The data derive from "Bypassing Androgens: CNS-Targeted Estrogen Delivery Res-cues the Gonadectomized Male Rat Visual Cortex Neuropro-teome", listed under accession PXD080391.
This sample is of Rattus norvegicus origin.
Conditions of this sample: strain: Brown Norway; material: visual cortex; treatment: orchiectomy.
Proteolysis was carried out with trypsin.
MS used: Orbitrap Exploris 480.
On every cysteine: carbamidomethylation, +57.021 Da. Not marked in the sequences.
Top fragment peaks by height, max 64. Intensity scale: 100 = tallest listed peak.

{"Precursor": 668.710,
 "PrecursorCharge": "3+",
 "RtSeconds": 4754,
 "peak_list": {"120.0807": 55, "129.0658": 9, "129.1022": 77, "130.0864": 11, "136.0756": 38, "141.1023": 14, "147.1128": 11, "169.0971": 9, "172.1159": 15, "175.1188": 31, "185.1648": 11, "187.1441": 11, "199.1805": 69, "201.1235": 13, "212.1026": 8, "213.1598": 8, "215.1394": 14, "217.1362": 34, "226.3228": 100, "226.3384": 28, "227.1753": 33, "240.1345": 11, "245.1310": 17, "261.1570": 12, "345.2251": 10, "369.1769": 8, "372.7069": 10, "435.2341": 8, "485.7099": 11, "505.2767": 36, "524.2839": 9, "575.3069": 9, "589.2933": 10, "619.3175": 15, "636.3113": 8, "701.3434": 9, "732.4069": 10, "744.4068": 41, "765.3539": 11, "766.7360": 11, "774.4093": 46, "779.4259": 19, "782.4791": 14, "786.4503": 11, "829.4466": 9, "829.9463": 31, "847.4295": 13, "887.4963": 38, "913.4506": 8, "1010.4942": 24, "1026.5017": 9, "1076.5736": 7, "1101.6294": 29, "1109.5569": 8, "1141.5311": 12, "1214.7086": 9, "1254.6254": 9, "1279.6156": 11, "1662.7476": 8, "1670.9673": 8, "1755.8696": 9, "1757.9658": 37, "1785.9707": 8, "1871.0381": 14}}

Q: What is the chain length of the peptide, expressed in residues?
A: Its length is 18 residues.

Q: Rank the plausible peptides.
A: VLKSPVASIVYDLNPNFK (prob. 0.99)

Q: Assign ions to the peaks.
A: 147.1128 -> y1, 505.2767 -> y4, 619.3175 -> y5, 732.4069 -> y6, 847.4295 -> y7, 1010.4942 -> y8, 1109.5569 -> y9, 213.1598 -> b2, 782.4791 -> b8, 129.1022 -> y1-H2O, 130.0864 -> y1-NH3, 185.1648 -> a2, 120.0807 -> F immonium, 136.0756 -> Y immonium
Probable second peptide in the scan: IIFPAAEDKDQDLITIIGKEDAVR (4+), giving 175.1188 -> y1, 227.1753 -> b2, 345.2251 -> y3, 589.2933 -> y5, 774.4093 -> y7, 887.4963 -> y8, 1101.6294 -> y10, 1214.7086 -> y11